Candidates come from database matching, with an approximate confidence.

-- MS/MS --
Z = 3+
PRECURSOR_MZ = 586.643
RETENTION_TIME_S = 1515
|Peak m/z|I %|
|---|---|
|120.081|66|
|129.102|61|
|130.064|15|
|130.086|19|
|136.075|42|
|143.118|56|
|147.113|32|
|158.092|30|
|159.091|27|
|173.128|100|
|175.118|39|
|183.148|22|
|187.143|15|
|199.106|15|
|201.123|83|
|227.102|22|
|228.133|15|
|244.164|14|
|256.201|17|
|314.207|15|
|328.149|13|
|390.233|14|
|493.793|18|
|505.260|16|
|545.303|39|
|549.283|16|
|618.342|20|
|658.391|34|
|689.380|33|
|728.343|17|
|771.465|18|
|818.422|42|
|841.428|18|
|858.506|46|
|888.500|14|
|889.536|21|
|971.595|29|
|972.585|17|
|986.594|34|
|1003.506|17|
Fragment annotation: 147.11 y1 +K; 390.23 y3 +KD; 505.26 y4 +D; 618.34 y5 +L; 689.38 y6 +A; 818.42 y7 +E; 841.43 b8; 129.10 y1-H2O; 130.09 y1-NH3; 183.15 a2
Match: LPETLSEAVEALDKDK
How sure: 90%
Could also be: none in contention
PTMs: none
Chemical formula: C76H128N18O29
Calculated mass: 1756.9095 Da
Matched intensity: 23%

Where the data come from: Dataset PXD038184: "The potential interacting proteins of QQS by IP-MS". This one is from Arabidopsis thaliana. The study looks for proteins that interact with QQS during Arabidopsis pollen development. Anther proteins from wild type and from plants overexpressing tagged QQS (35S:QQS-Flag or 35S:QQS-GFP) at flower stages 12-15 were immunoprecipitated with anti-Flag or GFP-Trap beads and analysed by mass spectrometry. Sample conditions: material: anthers; time: flower stage 12-15; extract: immunoprecipitate. Proteins were proteolysed with trypsin. Tandem mass spectra were obtained on LTQ by means of HCD fragmentation.